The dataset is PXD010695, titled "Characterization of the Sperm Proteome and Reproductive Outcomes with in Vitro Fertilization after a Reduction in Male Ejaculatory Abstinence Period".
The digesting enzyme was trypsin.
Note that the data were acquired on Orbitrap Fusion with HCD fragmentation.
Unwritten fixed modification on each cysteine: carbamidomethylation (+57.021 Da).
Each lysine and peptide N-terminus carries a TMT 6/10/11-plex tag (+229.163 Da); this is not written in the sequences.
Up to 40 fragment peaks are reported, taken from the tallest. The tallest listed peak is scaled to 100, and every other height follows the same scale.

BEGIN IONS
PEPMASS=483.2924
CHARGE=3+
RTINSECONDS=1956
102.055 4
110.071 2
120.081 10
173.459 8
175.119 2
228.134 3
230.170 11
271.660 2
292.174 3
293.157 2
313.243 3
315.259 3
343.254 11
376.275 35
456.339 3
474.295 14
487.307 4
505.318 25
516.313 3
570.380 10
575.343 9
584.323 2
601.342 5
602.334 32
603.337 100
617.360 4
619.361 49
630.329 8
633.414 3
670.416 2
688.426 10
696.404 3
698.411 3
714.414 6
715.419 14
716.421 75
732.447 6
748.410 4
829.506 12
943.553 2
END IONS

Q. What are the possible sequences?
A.
* LMELLNEK (prob. 99%)

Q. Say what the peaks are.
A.
* 376.275 = y1
* 505.318 = y2
* 619.361 = y3
* 732.447 = y4
* 343.254 = b1
* 474.295 = b2
* 603.337 = b3
* 716.421 = b4
* 829.506 = b5
* 943.553 = b6
* 487.307 = y2-H2O
* 602.334 = y3-NH3
* 715.419 = y4-NH3
* 698.411 = b4-H2O
* 315.259 = a1
* 575.343 = a3
* 688.426 = a4
* 228.134 = internal-LN
* 102.055 = immonium E
* 230.170 = tag ion

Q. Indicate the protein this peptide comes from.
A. DEP domain-containing mTOR-interacting protein (DEPTOR, Q8TB45), residues 227 to 234.

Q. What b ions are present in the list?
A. b1, b2, b3, b4, b5 and b6.

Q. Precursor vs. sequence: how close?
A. Calc. m/z 483.2913, error +2.2 ppm.